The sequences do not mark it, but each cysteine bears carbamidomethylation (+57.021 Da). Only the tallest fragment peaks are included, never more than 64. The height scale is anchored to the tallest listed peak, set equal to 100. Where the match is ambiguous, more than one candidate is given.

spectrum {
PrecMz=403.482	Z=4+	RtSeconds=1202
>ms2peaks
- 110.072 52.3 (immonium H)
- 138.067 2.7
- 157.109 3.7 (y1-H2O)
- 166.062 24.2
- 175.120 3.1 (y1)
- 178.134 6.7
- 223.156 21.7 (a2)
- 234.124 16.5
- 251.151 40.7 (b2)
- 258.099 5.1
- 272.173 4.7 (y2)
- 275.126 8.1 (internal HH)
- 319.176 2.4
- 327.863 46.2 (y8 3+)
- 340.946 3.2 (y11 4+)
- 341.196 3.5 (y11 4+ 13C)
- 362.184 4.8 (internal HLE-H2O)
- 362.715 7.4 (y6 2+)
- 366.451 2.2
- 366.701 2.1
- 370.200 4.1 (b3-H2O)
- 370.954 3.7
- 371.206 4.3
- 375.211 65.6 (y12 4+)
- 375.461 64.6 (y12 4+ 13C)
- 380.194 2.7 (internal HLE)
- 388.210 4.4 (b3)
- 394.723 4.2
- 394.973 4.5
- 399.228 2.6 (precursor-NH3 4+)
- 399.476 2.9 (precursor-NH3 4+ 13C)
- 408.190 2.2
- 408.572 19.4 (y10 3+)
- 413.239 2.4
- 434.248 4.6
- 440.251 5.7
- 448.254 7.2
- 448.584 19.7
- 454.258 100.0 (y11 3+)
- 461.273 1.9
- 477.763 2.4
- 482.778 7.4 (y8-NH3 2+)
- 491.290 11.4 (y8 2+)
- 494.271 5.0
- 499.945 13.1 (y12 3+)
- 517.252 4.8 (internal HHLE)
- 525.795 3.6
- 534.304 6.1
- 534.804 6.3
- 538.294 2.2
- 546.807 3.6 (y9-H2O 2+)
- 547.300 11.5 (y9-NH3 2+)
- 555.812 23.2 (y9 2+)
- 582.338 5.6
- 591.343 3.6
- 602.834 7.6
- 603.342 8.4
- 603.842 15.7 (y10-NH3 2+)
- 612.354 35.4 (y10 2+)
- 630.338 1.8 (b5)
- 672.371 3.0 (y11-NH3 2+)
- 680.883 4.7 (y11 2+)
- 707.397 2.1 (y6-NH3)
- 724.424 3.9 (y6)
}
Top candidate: IHHLETRPAQRPR
Confidence in the match: 0.99
Lower-ranked matches: -
PTMs: none; Elemental formula: C69H115N27O18; Calculated monoisotopic mass: 1609.8913 Da; Backbone bonds with an ion: 8 of 12; From protein: Tyrosine 3-monooxygenase (TH, P07101); Precursor neutral mass: 1609.899 Da

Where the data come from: Sample: Homo sapiens. Protease for the digest: trypsin. Dissociation method: HCD.